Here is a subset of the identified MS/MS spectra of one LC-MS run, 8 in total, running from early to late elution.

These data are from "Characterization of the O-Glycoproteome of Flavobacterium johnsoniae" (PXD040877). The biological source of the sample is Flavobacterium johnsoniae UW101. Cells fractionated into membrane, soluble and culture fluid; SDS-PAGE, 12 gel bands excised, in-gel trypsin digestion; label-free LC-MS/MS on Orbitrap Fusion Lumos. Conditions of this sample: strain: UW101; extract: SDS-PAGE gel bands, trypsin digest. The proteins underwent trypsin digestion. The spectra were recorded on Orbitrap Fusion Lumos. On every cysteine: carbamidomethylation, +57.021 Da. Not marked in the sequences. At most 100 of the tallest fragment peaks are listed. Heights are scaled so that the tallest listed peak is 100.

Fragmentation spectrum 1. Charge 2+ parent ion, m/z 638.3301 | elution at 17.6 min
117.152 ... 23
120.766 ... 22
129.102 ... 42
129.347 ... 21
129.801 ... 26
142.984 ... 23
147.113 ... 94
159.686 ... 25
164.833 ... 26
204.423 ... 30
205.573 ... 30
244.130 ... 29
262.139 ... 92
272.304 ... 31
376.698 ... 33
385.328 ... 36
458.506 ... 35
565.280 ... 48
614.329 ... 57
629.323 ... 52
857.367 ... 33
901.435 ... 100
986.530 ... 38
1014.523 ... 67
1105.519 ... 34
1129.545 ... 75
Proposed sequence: VRKDDGTELDK
Confidence in the match: 90%
Calculated monoisotopic mass: 1274.6466 Da | Intensity explained: 62% | Protein: Pyrrolo-quinoline quinone repeat domain-containing protein (Fjoh_0237, A5FNF3) | Order not shown by the fragments: V1-D5, G6-E8
Ions assigned:
| m/z | ion |
|---|---|
| 129.102 | y1-H2O |
| 147.113 | y1 |
| 244.130 | y2-H2O |
| 262.139 | y2 |
| 565.280 | b10 2+ |
| 614.329 | b5 |
| 629.323 | prec-H2O 2+ |
| 901.435 | b8 |
| 986.530 | a9 |
| 1014.523 | b9 |
| 1129.545 | b10 |

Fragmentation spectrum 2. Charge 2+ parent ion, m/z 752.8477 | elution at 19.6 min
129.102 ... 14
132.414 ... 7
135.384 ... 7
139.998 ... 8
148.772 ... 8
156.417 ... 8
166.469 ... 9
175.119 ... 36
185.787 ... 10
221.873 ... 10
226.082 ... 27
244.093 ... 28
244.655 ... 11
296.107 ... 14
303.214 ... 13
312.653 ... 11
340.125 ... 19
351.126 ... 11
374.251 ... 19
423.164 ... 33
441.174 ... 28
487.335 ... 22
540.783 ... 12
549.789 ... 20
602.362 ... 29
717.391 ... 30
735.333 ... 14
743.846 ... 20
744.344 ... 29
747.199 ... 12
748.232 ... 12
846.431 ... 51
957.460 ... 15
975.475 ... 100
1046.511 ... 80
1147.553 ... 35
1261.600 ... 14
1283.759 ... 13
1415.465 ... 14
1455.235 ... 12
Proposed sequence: ENNTAEEDDIAKR
Confidence in the match: 99%
Calculated monoisotopic mass: 1503.6801 Da | Intensity explained: 69% | Protein: Uncharacterized protein (Fjoh_0601, A5FMD1) | Order not shown by the fragments: E1-N2
Ions assigned:
| m/z | ion |
|---|---|
| 175.119 | y1 |
| 226.082 | b2-H2O |
| 244.093 | b2 |
| 303.214 | y2 |
| 340.125 | b3-H2O |
| 374.251 | y3 |
| 441.174 | b4-H2O |
| 487.335 | y4 |
| 602.362 | y5 |
| 717.391 | y6 |
| 743.846 | prec-H2O 2+ |
| 744.344 | prec-H2O 2+ 13C |
| 846.431 | y7 |
| 957.460 | y8-H2O |
| 975.475 | y8 |
| 1046.511 | y9 |
| 1147.553 | y10 |
| 1261.600 | y11 |

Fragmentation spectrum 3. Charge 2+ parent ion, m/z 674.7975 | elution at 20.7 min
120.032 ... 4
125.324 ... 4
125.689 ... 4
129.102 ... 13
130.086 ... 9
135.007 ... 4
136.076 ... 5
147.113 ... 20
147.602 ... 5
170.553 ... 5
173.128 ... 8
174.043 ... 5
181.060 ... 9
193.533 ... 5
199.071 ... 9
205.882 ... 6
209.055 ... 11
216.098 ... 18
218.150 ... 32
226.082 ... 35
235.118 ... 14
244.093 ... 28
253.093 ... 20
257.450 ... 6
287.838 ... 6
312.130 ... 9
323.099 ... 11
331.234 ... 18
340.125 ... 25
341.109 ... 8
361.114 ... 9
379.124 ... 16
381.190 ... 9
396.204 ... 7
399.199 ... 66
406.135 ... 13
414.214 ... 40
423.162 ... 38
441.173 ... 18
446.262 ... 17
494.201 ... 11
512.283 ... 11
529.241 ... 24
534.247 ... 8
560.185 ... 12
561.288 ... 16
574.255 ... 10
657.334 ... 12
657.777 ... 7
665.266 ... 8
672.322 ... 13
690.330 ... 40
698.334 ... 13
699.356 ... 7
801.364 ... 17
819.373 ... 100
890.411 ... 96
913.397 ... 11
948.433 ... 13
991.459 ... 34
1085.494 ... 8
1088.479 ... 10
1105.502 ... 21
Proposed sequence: ENNTAEEDDIAK
Confidence in the match: 99%
Calculated monoisotopic mass: 1347.5790 Da | Intensity explained: 54% | Protein: Uncharacterized protein (Fjoh_0601, A5FMD1) | Order not shown by the fragments: E1-N2
Ions assigned:
| m/z | ion |
|---|---|
| 129.102 | y1-H2O |
| 130.086 | y1-NH3 |
| 147.113 | y1 |
| 216.098 | a2 |
| 218.150 | y2 |
| 226.082 | b2-H2O |
| 244.093 | b2 |
| 331.234 | y3 |
| 340.125 | b3-H2O |
| 341.109 | b3-NH3 |
| 441.173 | b4-H2O |
| 446.262 | y4 |
| 561.288 | y5 |
| 672.322 | y6-H2O |
| 690.330 | y6 |
| 801.364 | y7-H2O |
| 819.373 | y7 |
| 890.411 | y8 |
| 991.459 | y9 |
| 1088.479 | y10-NH3 |
| 1105.502 | y10 |

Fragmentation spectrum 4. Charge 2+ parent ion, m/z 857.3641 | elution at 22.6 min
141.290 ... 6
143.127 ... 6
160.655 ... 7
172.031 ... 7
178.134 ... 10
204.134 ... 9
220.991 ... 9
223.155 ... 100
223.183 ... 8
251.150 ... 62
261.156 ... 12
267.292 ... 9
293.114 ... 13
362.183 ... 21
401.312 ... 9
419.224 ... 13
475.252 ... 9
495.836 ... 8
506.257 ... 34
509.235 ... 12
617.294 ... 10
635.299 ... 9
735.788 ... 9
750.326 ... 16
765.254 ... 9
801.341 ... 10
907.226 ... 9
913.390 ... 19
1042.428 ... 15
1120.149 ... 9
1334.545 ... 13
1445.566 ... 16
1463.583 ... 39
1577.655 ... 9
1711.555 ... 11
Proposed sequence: HIEEYEYDESGTGGK
Confidence in the match: 99%
Calculated monoisotopic mass: 1712.7166 Da | Intensity explained: 75% | Protein: Uncharacterized protein (Fjoh_0609, A5FMC3) | Order not shown by the fragments: H1-I2, G11-T12, G14-K15
Ions assigned:
| m/z | ion |
|---|---|
| 204.134 | y2 |
| 223.155 | a2 |
| 251.150 | b2 |
| 261.156 | y3 |
| 293.114 | internal EY |
| 362.183 | b3-H2O |
| 419.224 | y5 |
| 506.257 | y6 |
| 509.235 | b4 |
| 617.294 | y7-H2O |
| 635.299 | y7 |
| 750.326 | y8 |
| 801.341 | b6 |
| 913.390 | y9 |
| 1042.428 | y10 |
| 1334.545 | y12 |
| 1445.566 | y13-H2O |
| 1463.583 | y13 |

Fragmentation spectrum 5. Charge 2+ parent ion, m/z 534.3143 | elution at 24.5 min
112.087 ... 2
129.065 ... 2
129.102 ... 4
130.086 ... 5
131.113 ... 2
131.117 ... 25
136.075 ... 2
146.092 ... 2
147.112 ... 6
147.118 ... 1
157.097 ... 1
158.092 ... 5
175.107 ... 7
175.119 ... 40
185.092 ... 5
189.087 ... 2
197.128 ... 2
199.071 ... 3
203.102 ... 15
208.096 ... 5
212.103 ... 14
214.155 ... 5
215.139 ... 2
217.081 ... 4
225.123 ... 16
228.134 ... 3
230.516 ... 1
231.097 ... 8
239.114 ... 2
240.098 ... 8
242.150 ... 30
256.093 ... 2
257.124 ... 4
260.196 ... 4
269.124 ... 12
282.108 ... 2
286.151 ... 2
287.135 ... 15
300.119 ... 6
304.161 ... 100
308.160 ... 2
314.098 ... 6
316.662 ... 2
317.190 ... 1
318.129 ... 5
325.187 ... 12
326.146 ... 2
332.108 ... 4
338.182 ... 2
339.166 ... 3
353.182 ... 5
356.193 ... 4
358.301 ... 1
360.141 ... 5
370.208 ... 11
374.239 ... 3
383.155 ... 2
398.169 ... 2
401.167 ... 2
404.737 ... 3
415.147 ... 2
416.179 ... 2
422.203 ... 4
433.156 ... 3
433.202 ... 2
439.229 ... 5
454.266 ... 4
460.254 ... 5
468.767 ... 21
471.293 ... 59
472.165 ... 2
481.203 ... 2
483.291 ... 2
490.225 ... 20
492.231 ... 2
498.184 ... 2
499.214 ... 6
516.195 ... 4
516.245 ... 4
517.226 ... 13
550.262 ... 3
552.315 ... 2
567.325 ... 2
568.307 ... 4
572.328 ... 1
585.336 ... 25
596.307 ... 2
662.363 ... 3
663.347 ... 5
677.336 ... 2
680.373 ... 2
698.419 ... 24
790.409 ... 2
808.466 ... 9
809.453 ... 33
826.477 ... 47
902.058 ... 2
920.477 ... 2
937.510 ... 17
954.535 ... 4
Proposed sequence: IQQINPNIK
Confidence in the match: 99%
Calculated monoisotopic mass: 1066.6135 Da | Intensity explained: 41% | Protein: Candidate beta-glycosidase glycoside hydrolase family 5 (Fjoh_1905, A5FIN0) | Order not shown by the fragments: none
Ions assigned:
| m/z | ion |
|---|---|
| 129.102 | y1-H2O |
| 130.086 | y1-NH3 |
| 147.112 | y1 |
| 214.155 | a2 |
| 225.123 | b2-NH3 |
| 242.150 | b2 |
| 260.196 | y2 |
| 325.187 | internal INP |
| 326.146 | internal NPN |
| 353.182 | b3-NH3 |
| 356.193 | internal QIN |
| 370.208 | b3 |
| 374.239 | y3 |
| 439.229 | internal INPN |
| 454.266 | y4-NH3 |
| 471.293 | y4 |
| 483.291 | b4 |
| 568.307 | y5-NH3 |
| 585.336 | y5 |
| 698.419 | y6 |
| 809.453 | y7-NH3 |
| 826.477 | y7 |
| 937.510 | y8-NH3 |
| 954.535 | y8 |

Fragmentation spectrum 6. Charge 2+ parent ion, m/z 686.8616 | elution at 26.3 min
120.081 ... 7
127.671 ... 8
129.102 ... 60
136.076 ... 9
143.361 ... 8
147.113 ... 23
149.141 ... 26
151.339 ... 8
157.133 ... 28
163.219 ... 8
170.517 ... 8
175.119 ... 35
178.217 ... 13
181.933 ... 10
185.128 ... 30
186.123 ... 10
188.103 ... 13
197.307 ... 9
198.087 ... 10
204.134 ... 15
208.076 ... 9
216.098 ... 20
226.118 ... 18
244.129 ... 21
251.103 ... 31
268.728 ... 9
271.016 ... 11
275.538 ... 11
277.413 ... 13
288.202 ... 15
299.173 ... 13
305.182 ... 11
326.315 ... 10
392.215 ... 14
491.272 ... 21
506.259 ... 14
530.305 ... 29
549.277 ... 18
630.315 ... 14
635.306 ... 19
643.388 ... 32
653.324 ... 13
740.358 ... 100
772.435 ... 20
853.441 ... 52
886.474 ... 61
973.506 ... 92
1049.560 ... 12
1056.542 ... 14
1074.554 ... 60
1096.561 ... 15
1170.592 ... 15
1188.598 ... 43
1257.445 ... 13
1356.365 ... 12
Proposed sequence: LANTSNELNQIR
Confidence in the match: 99%
Calculated monoisotopic mass: 1371.7106 Da | Intensity explained: 45% | Protein: Uncharacterized protein (Fjoh_1153, A5FKT6) | Order not shown by the fragments: N9-Q10
Ions assigned:
| m/z | ion |
|---|---|
| 157.133 | a2 |
| 175.119 | y1 |
| 185.128 | b2 |
| 188.103 | internal NT-CO |
| 198.087 | internal NT-H2O |
| 216.098 | internal NT |
| 288.202 | y2 |
| 299.173 | b3 |
| 530.305 | y4 |
| 630.315 | y11 2+ |
| 643.388 | y5 |
| 772.435 | y6 |
| 886.474 | y7 |
| 973.506 | y8 |
| 1056.542 | y9-H2O |
| 1074.554 | y9 |
| 1170.592 | y10-H2O |
| 1188.598 | y10 |
Further peaks fit a co-eluting peptide: DYDKISFNSTGK, 2+, precursor 687.83. Ions: y1 147.113, y2 204.134, y3 305.182, y4 392.215, y5 506.259, b5 635.306, y6 653.324, y7 740.358, y8 853.441, y10 1096.561

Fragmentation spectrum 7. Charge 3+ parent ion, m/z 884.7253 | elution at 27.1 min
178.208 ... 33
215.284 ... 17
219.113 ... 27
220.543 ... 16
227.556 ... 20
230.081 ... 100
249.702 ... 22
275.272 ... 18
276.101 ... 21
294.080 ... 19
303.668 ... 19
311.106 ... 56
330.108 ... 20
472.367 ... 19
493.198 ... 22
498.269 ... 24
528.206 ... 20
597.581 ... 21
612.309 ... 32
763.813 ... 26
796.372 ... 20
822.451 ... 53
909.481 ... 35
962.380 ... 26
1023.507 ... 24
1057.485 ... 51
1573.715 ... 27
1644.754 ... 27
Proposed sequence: YM[Oxidation]QTPQENASGYDQNSPINHVDK
Confidence in the match: 90%
Calculated monoisotopic mass: 2651.1558 Da | Intensity explained: 34% | Protein: Peptidase family S9B, dipeptidylpeptidase IV domain protein (Fjoh_1419, A5FK22) | Order not shown by the fragments: Y1-M2, Q3-N8, S10-Q14, P17-I18, H20-K23
Ions assigned:
| m/z | ion |
|---|---|
| 311.106 | b2 |
| 498.269 | y4 |
| 612.309 | y5 |
| 822.451 | y7 |
| 909.481 | y8 |
| 1023.507 | y9 |
| 1573.715 | y14 |
| 1644.754 | y15 |

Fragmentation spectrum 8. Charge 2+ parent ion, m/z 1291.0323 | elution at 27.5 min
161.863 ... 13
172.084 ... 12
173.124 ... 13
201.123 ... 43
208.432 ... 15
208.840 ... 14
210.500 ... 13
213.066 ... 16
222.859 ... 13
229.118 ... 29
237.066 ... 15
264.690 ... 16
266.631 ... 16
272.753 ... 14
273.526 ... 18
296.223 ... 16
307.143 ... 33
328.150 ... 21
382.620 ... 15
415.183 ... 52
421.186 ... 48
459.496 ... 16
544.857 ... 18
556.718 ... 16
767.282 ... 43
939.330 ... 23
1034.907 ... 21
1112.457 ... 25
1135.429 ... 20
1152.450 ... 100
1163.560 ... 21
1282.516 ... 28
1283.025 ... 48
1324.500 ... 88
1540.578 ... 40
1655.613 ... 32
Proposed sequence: DIEGVGNQLDTDGDGRGDACDNCK
Confidence in the match: 90%
Calculated monoisotopic mass: 2580.0453 Da | Intensity explained: 66% | Protein: YD repeat protein (Fjoh_0606, A5FMC0) | Order not shown by the fragments: D1-I2, V5-L9, T11-D12, G13-D14, G15-R16, G17-D18, A19-D21, C23-K24
Ions assigned:
| m/z | ion |
|---|---|
| 201.123 | a2 |
| 229.118 | b2 |
| 307.143 | y2 |
| 415.183 | b4 |
| 421.186 | y3 |
| 767.282 | y6 |
| 939.330 | y8 |
| 1112.457 | y21 2+ |
| 1135.429 | y10-NH3 |
| 1152.450 | y10 |
| 1282.516 | prec-NH3 2+ |
| 1283.025 | prec-NH3 2+ 13C |
| 1324.500 | y12 |
| 1540.578 | y14 |
| 1655.613 | y15 |